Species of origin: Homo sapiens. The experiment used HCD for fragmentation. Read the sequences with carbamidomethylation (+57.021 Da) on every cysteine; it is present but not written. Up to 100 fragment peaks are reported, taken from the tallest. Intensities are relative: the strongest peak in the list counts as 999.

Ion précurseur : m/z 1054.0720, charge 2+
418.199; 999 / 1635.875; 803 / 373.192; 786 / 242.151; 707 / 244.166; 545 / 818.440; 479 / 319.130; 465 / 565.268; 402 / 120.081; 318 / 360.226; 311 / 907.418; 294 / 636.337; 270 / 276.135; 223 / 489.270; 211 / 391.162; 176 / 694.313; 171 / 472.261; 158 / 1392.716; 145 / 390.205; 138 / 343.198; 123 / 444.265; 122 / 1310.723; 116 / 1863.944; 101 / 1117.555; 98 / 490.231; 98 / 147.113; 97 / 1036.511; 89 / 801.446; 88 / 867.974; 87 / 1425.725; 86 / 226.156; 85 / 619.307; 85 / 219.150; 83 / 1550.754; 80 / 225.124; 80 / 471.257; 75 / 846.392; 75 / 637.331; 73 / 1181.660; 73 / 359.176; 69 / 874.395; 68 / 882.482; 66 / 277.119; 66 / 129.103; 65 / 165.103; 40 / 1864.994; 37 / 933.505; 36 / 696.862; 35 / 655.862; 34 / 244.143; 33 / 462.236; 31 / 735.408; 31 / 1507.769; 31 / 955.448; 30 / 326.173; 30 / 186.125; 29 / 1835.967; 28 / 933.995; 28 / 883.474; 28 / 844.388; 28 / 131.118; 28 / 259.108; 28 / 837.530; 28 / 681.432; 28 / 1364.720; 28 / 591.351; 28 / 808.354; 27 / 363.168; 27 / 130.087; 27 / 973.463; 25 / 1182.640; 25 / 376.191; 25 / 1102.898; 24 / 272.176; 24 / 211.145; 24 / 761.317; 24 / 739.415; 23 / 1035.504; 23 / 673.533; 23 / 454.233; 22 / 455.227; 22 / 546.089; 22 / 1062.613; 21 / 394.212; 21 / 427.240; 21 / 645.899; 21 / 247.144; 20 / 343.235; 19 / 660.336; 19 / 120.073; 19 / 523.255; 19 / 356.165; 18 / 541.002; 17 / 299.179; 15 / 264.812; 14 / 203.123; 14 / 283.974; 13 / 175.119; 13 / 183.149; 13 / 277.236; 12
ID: LQMVPLDEGASERPLQVPK
Confidence: 99%
Alternatives: nothing close
Elemental formula: C92H155N25O29S
Calculated mass: 2106.1143 Da
Mass error: +7.2 ppm
Protein match: Inositol polyphosphate 5-phosphatase OCRL (OCRL, Q01968)
Organism: Homo sapiens
Order not fixed by the main ion series: L1-Q2, P5-D7, G9-E12, P14-Q16
Peak assignments: y1 147.11, y2 244.17, y3 343.24, y6 681.43, y7 837.53, y11 1181.66, y12 1310.72, y12 2+ 655.86, y15 1635.88, y15 2+ 818.44, y16 2+ 867.97, y17 2+ 933.51, b2 242.15, b3 373.19, b4 472.26, y1-H2O 129.10, y1-NH3 130.09, y2-H2O 226.16, b2-NH3 225.12, b3-NH3 356.17, b10-H2O 1036.51, a4 444.27, internal-PLD 326.17, internal-QMV 359.18